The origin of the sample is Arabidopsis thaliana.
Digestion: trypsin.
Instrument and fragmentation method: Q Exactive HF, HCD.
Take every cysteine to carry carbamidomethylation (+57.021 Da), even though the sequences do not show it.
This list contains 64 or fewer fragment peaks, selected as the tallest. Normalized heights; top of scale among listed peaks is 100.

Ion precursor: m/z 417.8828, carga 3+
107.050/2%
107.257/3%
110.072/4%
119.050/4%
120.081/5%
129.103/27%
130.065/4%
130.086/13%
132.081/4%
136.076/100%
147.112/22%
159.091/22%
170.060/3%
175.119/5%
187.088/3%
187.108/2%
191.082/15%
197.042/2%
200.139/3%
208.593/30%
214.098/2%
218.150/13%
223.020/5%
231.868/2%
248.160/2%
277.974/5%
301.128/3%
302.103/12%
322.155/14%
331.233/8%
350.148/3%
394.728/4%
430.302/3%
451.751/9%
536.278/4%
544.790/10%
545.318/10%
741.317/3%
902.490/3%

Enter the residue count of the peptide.
Residues: 10.

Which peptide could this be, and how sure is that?
YWNDKDVLAK, 99%

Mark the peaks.
  136.076 imm. Y
  129.103 y1-H2O
  159.091 imm. W
  147.112 y1
  322.155 a2
  130.086 y1-NH3
  218.150 y2
  544.790 y9^2
  451.751 y8^2
  331.233 y3
  536.278 y9-NH3^2
  394.728 y7^2
  200.139 y2-H2O
  350.148 b2
  430.302 y4
  902.490 y8
  301.128 int(WN)